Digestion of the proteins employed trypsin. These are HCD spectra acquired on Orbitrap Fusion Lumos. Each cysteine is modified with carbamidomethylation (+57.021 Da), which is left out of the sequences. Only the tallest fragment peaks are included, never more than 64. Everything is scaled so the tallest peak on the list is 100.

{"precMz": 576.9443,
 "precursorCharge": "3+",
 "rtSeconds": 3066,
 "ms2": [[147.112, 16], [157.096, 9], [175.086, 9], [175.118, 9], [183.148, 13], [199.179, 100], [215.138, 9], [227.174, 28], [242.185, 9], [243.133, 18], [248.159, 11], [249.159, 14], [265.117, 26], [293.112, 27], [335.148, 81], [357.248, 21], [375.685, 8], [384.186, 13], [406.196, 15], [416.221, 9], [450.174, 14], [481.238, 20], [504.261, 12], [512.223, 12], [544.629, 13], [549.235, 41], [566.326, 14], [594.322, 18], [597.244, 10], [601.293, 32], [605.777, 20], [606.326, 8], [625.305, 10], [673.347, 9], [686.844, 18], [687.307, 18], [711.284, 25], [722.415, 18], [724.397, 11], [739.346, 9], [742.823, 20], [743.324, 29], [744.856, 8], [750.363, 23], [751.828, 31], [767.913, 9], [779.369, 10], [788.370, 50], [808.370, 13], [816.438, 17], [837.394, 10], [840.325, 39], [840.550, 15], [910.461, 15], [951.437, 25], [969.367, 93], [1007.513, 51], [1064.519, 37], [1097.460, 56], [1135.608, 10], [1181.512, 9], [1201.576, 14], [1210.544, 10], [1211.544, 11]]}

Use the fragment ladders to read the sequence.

A neutral mass of 1727.811 Da follows from the precursor at m/z 576.9443 with charge 3+.

y ions: C-terminus first, starting mass water plus a proton (19.018):
y1 175.118: +156.100 = R
y2 335.148: +160.030 = C(+57.02)
y3 450.174: +115.026 = D
y4 597.244: +147.070 = F
y5 711.284: +114.040 = N
y6 840.325: +129.041 = E
y7 969.367: +129.042 = E
y8 1097.460: +128.093 = K
y9 1210.544: +113.084 = L/I
Remaining mass between the last y ion and MH+: 518.27 = an unassigned stretch

Partial sequence: {518.27}LKEENFDCR. Leu and Ile weigh the same, so both are written L.

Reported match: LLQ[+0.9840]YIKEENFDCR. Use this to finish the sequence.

LLQ[+0.9840]Y accounts for the 518.27 gap (calc. 518.274).
The peptide's calculated mass is 1727.819 Da.

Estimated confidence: 0.99
Fragment matches: 175.118 y1; 199.179 a2; 215.138 int(LQ[+0.9840]-CO); 227.174 b2; 242.185 int(IK); 243.133 int(LQ[+0.9840]); 265.117 int(Q[+0.9840]Y-CO); 293.112 int(Q[+0.9840]Y); 335.148 y2; 406.196 int(LQ[+0.9840]Y); 450.174 y3; 549.235 y8(2+); 597.244 y4; 605.777 y9(2+); 687.307 y10(2+); 711.284 y5; 742.823 y11-H2O(2+); 743.324 y11-H2O(2+) iso1; 751.828 y11(2+); 808.370 y12(2+); 840.325 y6; 969.367 y7; 1097.460 y8; 1210.544 y9; 1211.544 y9 iso1